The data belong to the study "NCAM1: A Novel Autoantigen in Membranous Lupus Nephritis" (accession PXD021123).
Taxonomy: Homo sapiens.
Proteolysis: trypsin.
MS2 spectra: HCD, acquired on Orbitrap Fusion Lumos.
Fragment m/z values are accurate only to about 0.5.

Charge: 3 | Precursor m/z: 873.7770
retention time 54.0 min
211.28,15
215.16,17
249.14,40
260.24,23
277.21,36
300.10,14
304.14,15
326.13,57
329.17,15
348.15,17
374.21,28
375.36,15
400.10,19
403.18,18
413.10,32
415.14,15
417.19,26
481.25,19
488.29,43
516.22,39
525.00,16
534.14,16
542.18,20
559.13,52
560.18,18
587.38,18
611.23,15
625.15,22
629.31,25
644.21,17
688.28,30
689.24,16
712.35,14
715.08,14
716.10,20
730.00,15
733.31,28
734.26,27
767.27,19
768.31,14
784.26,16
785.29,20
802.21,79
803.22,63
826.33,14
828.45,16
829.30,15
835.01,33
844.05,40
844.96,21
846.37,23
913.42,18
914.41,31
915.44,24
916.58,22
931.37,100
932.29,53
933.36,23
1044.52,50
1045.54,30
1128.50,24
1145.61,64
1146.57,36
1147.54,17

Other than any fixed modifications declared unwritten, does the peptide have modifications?
No, nothing to report.

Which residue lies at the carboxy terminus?
K = lysine.

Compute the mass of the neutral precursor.
2618.309 Da, the result of (m/z minus 1.00728) times 3.

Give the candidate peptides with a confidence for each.
- IYASVAQLSPLDSETLENEANNIK (confidence 99%)

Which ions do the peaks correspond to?
249.14 a2, 260.24 y2, 277.21 b2, 348.15 b3, 374.21 y3, 417.19 b4-H2O, 488.29 y4, 516.22 b5-H2O, 534.14 b5, 559.13 y5, 560.18 y5 isotope, 688.28 y6, 689.24 y6 isotope, 733.31 b7, 785.29 y7-NH3, 802.21 y7, 828.45 b8-H2O, 844.05 y15++, 846.37 b8, 913.42 y8-H2O, 914.41 y8-NH3, 931.37 y8, 932.29 y8 isotope, 1044.52 y9, 1045.54 y9 isotope, 1128.50 y10-NH3, 1145.61 y10, 1146.57 y10 isotope

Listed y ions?
y2, y3, y4, y5, y6, y7, y8, y9, y10 and y15.